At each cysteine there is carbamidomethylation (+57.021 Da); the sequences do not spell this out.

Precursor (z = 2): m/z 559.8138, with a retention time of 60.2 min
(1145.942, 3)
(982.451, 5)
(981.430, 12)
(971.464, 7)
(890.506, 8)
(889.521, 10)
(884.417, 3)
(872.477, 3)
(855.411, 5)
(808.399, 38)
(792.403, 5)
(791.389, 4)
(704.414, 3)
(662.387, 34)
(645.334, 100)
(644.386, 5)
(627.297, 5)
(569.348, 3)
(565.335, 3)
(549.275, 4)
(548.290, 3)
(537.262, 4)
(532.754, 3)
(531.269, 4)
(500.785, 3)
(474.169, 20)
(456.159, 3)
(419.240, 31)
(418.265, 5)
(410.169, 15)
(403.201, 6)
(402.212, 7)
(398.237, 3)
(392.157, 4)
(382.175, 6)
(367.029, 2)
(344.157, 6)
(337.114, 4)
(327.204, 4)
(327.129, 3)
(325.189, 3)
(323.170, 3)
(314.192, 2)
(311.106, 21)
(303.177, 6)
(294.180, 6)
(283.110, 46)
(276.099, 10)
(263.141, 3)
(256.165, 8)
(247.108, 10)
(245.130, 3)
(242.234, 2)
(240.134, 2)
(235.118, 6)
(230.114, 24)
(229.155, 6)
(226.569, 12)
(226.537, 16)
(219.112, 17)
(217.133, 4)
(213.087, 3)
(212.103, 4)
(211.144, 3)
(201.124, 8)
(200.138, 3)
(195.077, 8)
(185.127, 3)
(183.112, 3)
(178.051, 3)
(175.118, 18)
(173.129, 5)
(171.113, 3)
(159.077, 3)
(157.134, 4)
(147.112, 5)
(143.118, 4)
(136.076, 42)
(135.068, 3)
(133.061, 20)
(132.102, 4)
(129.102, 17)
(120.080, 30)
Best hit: TQNLPFGTLK
Match confidence: 99%
Also possible: none
Modified residues: none
Chemical formula: C51H83N13O15
Theoretical neutral mass: 1117.6132 Da
Mass error: -0.1 ppm
Protein: DUF5666 domain-containing protein (CBS1_07550, A0ABX5QT40)
Protein positions: 200-209
Neutral mass: 1117.613 Da
Order not fixed by the main ion series: T1-Q2, G7-L9
Interpreted peaks:
mz,ion
662.387,y6
120.080,Imm-F
230.114,b2
129.102,y1-H2O
889.521,y8
344.157,b3
418.265,y4
147.112,y1
537.262,b5-NH3
212.103,b2-H2O
327.129,b3-NH3
213.087,b2-NH3
565.335,y5

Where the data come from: Taxon: Fervidobacterium changbaicum. Sample details: strain: CBS-1; genome: CP026721. Proteolytic enzyme: trypsin. Spectrometer: Orbitrap Exploris 480.